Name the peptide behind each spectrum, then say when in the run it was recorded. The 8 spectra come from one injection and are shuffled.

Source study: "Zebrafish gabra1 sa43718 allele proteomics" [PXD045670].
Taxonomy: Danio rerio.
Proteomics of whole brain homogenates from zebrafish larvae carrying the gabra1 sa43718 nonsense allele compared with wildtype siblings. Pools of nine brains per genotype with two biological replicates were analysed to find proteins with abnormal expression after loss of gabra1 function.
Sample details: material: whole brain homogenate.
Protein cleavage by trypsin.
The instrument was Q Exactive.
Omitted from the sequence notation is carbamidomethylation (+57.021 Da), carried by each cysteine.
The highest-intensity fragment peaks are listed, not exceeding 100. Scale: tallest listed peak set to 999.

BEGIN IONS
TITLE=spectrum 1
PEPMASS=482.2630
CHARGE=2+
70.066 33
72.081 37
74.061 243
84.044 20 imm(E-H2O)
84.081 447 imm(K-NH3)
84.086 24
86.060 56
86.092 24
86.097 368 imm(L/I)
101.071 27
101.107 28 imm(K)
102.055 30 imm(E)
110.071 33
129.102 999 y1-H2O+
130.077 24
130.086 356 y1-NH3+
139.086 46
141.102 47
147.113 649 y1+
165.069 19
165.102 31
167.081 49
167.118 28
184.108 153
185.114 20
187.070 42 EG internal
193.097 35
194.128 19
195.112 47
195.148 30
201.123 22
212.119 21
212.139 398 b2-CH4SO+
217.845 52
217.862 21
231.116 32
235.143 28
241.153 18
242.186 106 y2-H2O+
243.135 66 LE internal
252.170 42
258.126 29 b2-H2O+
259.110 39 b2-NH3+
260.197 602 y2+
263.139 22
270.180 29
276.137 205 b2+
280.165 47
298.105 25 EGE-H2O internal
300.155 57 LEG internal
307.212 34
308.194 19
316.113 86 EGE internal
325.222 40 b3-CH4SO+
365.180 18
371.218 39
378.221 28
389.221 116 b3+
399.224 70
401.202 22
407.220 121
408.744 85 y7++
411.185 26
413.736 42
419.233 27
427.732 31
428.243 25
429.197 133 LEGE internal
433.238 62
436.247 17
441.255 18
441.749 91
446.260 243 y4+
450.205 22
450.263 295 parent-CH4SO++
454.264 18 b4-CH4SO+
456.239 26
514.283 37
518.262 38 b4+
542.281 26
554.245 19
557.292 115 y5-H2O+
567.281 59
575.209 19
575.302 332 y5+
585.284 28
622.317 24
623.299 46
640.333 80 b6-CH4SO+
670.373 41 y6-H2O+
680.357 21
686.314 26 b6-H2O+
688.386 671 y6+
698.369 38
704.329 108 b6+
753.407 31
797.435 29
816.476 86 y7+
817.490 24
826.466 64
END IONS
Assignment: M[+15.9949]KLEGELK
Reliability: high
RT (min): 78.1

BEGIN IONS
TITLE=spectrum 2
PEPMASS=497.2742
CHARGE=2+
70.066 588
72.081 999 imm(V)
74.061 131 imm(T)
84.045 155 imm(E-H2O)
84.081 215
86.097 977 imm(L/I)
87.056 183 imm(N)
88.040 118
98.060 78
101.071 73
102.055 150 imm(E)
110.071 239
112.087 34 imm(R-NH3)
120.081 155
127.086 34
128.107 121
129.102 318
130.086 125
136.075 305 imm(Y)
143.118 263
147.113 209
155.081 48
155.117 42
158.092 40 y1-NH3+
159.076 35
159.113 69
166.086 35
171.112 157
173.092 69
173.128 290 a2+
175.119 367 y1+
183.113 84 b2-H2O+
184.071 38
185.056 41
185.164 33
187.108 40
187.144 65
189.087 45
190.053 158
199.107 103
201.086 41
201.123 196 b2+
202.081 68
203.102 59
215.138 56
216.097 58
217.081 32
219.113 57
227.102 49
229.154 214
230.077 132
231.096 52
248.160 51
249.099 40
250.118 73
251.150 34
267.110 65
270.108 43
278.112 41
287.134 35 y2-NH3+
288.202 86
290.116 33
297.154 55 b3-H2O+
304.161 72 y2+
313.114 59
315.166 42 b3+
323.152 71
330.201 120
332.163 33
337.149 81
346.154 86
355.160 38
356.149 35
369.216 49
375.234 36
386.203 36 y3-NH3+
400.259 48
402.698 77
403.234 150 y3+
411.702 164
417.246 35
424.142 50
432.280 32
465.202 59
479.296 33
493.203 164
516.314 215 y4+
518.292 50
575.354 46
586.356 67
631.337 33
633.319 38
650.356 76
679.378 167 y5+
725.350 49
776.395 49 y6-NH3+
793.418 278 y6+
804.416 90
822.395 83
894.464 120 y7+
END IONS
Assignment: VTNYIVER
Reliability: high
RT (min): 108.9

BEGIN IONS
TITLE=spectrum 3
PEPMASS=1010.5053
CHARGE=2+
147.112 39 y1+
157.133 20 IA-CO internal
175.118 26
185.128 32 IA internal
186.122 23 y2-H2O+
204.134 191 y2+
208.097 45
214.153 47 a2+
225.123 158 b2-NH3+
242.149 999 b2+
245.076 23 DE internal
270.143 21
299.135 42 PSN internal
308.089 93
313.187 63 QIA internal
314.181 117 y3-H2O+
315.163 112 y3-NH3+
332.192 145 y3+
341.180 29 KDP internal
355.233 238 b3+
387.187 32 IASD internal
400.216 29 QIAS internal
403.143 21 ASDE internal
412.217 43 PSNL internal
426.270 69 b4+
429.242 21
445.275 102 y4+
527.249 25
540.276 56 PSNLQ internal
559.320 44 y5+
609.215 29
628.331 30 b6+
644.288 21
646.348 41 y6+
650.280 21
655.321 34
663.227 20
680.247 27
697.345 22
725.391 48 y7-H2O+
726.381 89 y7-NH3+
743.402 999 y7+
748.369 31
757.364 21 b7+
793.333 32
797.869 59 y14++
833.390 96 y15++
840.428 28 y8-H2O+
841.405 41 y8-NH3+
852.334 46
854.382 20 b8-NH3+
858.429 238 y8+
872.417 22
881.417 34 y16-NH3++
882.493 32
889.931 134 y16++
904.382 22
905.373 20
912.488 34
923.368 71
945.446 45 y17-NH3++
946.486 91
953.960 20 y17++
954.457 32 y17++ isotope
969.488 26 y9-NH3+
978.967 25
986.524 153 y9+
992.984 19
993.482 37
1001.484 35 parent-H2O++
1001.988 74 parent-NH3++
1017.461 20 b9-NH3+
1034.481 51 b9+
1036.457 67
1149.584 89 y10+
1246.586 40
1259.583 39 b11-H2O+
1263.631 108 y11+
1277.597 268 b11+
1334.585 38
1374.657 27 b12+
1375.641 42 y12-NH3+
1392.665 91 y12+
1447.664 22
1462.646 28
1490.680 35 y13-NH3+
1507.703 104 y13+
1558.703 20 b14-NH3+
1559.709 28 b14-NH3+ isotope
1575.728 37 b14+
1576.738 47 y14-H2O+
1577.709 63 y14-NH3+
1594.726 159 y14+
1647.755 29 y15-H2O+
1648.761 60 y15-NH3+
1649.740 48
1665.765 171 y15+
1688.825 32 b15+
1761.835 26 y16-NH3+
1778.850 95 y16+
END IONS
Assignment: LQIASDENYKDPSNLQGK
Reliability: high
RT (min): 125.2

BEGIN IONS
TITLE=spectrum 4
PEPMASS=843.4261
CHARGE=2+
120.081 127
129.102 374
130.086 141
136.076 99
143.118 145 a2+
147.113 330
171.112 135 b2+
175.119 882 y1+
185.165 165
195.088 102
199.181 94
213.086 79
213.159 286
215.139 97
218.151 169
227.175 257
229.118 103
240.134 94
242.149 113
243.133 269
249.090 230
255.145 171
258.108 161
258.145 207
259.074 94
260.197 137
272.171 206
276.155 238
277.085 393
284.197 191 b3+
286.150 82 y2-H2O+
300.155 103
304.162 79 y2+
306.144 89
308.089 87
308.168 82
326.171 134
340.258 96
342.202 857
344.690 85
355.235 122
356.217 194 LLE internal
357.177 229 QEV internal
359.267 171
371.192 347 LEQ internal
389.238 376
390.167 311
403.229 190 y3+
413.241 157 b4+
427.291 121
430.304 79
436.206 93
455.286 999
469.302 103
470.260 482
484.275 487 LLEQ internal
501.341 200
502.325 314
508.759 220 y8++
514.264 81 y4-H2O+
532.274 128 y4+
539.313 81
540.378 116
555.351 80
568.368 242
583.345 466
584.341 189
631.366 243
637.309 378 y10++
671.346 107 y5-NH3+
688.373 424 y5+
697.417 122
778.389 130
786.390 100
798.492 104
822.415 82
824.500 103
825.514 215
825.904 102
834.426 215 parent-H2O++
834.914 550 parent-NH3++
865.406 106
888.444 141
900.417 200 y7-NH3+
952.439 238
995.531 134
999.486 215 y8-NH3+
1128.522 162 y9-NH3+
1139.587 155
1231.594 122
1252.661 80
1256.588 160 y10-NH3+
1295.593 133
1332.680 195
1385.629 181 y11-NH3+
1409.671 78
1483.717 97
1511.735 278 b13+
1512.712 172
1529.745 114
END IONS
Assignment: GLLEQEVNDREVER
Reliability: high
RT (min): 127.9

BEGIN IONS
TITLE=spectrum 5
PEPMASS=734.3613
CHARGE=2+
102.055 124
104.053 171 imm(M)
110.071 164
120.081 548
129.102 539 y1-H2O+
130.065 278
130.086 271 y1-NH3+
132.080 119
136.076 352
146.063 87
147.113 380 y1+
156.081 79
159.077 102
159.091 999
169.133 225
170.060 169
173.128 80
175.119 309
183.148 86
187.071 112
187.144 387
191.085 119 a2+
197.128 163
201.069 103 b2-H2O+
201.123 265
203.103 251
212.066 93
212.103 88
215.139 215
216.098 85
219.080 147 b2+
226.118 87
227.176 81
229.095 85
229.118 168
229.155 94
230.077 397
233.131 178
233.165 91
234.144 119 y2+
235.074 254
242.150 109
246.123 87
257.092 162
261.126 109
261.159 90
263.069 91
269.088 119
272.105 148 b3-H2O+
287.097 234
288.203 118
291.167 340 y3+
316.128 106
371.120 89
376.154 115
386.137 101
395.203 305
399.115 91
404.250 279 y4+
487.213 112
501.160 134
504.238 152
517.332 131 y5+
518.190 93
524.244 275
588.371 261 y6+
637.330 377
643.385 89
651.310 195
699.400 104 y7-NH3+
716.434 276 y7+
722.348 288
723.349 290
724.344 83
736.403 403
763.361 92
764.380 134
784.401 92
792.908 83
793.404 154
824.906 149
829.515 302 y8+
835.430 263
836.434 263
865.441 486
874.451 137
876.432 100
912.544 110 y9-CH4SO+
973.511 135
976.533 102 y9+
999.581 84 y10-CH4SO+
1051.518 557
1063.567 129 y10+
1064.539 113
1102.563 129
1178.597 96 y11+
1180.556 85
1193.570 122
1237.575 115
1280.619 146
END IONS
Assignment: MSADSM[+15.9949]LQALLGSK
Reliability: high
Probably co-isolated: DNGEWEVIEGYR [z=2] - 175.12 y1+; 230.08 b2+; 287.10 b3+; 395.20 y3+; 524.24 y4+; 637.33 y5+; 736.40 y6+; 865.44 y7+; 1051.52 y8+; 1180.56 y9+; 1237.58 y10+
RT (min): 165.1

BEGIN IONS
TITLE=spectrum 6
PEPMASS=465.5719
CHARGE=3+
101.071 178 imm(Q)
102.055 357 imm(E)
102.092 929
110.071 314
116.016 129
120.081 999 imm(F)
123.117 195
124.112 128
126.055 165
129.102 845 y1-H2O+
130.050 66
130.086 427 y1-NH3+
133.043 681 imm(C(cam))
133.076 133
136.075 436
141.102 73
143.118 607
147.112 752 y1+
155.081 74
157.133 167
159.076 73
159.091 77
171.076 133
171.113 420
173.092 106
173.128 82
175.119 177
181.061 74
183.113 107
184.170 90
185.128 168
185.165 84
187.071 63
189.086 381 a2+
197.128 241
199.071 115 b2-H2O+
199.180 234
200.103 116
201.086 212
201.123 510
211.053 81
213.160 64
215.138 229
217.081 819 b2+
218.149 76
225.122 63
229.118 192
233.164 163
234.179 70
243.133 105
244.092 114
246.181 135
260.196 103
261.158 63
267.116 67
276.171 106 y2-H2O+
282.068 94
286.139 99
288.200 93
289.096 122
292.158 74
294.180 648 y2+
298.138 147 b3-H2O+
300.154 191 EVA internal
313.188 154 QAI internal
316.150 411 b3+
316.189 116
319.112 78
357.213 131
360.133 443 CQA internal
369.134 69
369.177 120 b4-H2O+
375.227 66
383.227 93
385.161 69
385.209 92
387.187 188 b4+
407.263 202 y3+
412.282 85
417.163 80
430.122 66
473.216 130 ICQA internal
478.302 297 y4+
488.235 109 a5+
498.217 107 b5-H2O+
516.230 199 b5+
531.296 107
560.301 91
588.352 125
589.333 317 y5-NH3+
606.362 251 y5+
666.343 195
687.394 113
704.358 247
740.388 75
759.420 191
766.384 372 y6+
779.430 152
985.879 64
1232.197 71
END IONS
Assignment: SEVAEICQAIFK
Reliability: high
RT (min): 167.2

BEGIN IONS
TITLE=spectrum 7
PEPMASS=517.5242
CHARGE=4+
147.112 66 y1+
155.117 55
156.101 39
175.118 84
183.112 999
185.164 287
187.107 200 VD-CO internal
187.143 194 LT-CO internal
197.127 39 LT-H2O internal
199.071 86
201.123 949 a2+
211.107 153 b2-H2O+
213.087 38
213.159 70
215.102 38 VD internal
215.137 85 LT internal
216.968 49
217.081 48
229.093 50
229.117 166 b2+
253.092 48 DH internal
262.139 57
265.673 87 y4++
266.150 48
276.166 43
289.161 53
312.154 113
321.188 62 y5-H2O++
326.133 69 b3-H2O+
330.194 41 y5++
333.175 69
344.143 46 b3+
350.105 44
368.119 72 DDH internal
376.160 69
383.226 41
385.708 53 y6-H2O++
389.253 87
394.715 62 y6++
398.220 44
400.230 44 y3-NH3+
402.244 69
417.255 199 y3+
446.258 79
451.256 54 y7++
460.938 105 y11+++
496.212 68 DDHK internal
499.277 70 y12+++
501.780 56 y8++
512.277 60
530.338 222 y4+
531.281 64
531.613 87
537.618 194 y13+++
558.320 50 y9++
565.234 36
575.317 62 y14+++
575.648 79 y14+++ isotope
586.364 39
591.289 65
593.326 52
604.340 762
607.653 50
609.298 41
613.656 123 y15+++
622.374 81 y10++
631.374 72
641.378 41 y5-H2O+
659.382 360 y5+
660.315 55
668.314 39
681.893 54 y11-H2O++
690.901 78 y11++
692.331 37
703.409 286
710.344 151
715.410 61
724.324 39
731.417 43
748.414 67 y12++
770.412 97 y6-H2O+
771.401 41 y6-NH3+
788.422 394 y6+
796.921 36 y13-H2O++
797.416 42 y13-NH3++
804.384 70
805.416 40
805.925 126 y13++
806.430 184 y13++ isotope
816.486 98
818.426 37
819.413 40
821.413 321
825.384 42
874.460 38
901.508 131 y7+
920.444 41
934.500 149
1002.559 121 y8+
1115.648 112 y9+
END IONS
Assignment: EVDLDDHKLTLEELNRK
Reliability: high
Probably co-isolated: VLNNFLADK [z=2] - 213.16 b2+; 262.14 y2+; 333.18 y3+; 446.26 y4+; 593.33 y5+; 821.41 y7+; 934.50 y8+
RT (min): 137.6

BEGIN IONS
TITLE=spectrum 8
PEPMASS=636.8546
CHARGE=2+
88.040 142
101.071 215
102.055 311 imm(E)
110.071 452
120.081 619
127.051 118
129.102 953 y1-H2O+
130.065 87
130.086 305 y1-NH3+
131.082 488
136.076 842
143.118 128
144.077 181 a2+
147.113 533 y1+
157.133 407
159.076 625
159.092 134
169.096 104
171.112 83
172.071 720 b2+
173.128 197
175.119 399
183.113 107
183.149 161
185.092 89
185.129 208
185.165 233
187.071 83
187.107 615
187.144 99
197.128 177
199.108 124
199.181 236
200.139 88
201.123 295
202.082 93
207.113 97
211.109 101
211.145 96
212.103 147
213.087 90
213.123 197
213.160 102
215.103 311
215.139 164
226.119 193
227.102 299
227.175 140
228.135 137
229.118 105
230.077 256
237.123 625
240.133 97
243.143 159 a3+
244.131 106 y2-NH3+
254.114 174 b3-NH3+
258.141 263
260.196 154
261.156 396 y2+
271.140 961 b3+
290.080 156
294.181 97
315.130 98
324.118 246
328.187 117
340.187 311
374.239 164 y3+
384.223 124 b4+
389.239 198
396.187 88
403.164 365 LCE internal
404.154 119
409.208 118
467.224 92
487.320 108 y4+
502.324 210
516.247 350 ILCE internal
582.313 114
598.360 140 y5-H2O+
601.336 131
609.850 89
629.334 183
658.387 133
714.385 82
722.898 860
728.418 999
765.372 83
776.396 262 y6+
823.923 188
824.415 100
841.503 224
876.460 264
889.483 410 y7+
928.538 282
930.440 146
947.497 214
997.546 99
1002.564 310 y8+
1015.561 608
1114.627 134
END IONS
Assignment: NGVILCELINK
Reliability: high
Probably co-isolated: DVLASMGQLNVK [z=2] - 215.10 b2+; 328.19 b3+; 658.39 y6+; 876.46 y8+; 947.50 y9+
RT (min): 159.2